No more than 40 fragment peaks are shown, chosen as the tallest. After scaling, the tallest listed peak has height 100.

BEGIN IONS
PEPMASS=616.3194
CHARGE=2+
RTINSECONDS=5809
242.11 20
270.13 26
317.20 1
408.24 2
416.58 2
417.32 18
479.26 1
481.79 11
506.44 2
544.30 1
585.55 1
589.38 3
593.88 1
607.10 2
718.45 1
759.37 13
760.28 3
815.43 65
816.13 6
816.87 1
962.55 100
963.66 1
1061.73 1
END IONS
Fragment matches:
* 242.11 = a2
* 270.13 = b2
* 417.32 = b3
* 481.79 = y8^2
* 589.38 = y5
* 815.43 = y7
* 962.55 = y8
* 963.66 = y8+i
Best hit: [Carbamidomethyl]-IVFPEGLDER - more likely than not, 80%
Neutral mass: 1230.624 Da

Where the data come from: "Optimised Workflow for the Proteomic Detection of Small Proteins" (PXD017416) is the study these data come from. The sample originates from Bacillus subtilis subsp. subtilis str. 168. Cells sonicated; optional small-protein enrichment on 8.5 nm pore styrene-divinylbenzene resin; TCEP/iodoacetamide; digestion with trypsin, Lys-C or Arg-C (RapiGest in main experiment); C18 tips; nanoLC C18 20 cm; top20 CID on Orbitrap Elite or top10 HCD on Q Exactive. Conditions of this sample: strain: 168 trp+; material: cells; extract: trypsin digest; method: LTQ Orbitrap Elite, CID. Digestion was done with trypsin. Tandem mass spectra were obtained by CID. Fragments were measured at unit resolution, so match them within 0.5 m/z.